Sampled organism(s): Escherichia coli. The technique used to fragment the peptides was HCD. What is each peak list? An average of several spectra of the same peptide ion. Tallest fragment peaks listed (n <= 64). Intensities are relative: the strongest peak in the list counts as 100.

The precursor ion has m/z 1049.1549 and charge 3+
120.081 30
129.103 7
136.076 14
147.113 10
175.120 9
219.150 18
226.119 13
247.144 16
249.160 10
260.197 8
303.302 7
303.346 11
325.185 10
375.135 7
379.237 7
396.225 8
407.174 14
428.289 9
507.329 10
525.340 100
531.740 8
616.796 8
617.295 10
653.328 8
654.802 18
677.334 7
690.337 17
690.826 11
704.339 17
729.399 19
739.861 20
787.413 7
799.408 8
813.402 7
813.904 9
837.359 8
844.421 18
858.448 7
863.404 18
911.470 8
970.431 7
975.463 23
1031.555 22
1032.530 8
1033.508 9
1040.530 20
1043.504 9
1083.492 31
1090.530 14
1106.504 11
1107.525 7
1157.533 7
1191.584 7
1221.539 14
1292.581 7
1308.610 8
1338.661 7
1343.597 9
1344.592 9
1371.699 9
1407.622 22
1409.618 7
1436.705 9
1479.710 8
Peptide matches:
1) FVC[Carbamidomethyl]VDPHDIPQVAFIDADMMDGM[Oxidation]PPALK: 99%
Mods: carbamidomethylation on C3 and oxidation on M23
Elemental formula: C139H213N33O42S4
Calculated mass: 3144.4429 Da
Cleavages seen: 17 of 27
Source protein: Lactaldehyde reductase (fucO, P0A9S1)
Location: 162-189
Order not shown by the fragments: F1-V2, V4-I9, P10-Q11, I15-D16, G22-M23, P25-A26
Peaks accounted for: y1 147.11, y2 260.20, y4 428.29, y5 525.34, y7 729.40, y8 844.42, y9 975.46, y10 1106.50, y11 1221.54, y12 1292.58, b2 247.14, b3 407.17, b9 1083.49, b11 1308.61, b11(2+) 654.80, b12(2+) 704.34, b13(2+) 739.86, b14(2+) 813.40, y1-H2O 129.10, y9-CH4SO 911.47, y11-CH4SO 1157.53, y13-CH4SO 1343.60, b7-H2O 837.36, a2 219.15, internal PQ 226.12, internal PQV 325.19, internal C[Carbamidomethyl]VD 375.14, internal PPAL 379.24, internal PQVA 396.23, F immonium 120.08, b14(2+) iso1 813.90, y10 iso1 1107.53, y13-CH4SO iso1 1344.59